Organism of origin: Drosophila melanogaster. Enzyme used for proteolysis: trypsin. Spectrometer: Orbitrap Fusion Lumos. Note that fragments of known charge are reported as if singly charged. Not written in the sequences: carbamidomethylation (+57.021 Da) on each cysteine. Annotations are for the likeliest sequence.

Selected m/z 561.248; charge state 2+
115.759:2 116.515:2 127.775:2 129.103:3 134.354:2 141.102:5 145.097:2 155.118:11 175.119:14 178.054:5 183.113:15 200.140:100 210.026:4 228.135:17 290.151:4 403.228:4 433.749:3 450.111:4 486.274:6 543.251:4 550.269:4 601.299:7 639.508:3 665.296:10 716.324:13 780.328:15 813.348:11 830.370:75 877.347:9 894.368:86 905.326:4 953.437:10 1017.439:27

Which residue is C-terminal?
R = arginine.

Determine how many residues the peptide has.
A total of 9 residues.

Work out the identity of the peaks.
175.119 -> y1, 290.151 -> y2, 403.228 -> y3, 550.269 -> y4, 665.296 -> y5, 780.328 -> y6, 894.368 -> y7, 228.135 -> b2, 601.299 -> y5-CH4SO, 716.324 -> y6-CH4SO, 830.370 -> y7-CH4SO, 877.347 -> y7-NH3, 200.140 -> a2

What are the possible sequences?
NINDDM(+15.99)LDR - 99%